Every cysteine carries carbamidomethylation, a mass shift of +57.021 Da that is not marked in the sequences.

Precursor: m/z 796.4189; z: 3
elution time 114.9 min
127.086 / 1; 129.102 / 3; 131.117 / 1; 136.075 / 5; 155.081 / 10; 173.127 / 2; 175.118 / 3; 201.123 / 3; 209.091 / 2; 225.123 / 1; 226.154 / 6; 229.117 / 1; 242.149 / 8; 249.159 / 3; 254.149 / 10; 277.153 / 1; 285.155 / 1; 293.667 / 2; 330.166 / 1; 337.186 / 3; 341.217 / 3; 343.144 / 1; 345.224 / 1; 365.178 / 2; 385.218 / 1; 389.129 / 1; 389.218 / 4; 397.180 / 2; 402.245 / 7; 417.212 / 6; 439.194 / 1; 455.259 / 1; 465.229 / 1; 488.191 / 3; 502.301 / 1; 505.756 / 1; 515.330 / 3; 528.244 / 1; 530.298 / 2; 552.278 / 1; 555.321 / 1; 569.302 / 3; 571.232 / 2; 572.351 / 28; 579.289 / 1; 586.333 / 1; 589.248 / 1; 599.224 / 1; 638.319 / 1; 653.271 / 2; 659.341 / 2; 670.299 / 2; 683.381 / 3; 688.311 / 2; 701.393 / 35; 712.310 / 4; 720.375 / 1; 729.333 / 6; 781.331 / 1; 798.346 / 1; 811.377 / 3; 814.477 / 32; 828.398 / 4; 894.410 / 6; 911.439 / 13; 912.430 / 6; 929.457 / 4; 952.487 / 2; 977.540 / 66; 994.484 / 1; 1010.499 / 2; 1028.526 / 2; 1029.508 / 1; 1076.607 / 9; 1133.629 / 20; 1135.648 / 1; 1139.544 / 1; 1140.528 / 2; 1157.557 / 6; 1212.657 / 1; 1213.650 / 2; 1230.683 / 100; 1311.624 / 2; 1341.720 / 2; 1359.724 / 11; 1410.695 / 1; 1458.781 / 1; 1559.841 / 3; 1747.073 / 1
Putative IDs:
1) LQVNNCVTVEPGVYIEGLGGIR [99%]
Formula: C104H171N29O33S
Monoisotopic mass: 2386.2315 Da
Precursor error: +1.4 ppm
Explained intensity: 88%
Bonds covered: 19 of 21
Measured neutral mass: 2386.235 Da
Peak assignments: {"internal PG-CO": 127.086, "imm(Y)": 136.075, "internal PG": 155.081, "internal VT-CO": 173.127, "y1": 175.118, "internal VT": 201.123, "b2-NH3": 225.123, "internal VE": 229.117, "b2": 242.149, "internal YI-CO": 249.159, "internal PGV": 254.149, "internal YI": 277.153, "internal GLGG": 285.155, "internal TVE": 330.166, "b3": 341.217, "y3": 345.224, "y4-NH3": 385.218, "y4": 402.245, "internal PGVY": 417.212, "b4": 455.259, "internal VNNC": 488.191, "y5": 515.330, "y10-NH3 2+": 530.298, "b5-NH3": 552.278, "y6-NH3": 555.321, "b5": 569.302, "y6": 572.351, "internal PGVYIE": 659.341, "y7-H2O": 683.381, "y7": 701.393, "b6-NH3": 712.310, "b6": 729.333, "b7-NH3": 811.377, "y8": 814.477, "b7": 828.398, "b8-H2O": 911.439, "b8-NH3": 912.430, "b8": 929.457, "y9": 977.540, "b9-H2O": 1010.499, "b9": 1028.526, "y10": 1076.607, "y11": 1133.629, "b10-H2O": 1139.544, "b10-NH3": 1140.528, "b10": 1157.557, "y12-NH3": 1213.650, "y12": 1230.683, "b12": 1311.624, "y13-H2O": 1341.720, "y13": 1359.724, "b13": 1410.695, "y14": 1458.781, "y15": 1559.841}

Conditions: Sample organism: Staphylococcus aureus. The study asks how Staphylococcus aureus maintains population fitness in stationary phase after growth with excess glucose, proposing that acetate-induced protein damage triggers ClpXP-dependent cell death by degrading antioxidant capacity. Proteomes of a clpP mutant and wild type were compared in stationary phase, with three biological replicates per group. Proteins were digested with trypsin. Instrument: Orbitrap Fusion Lumos.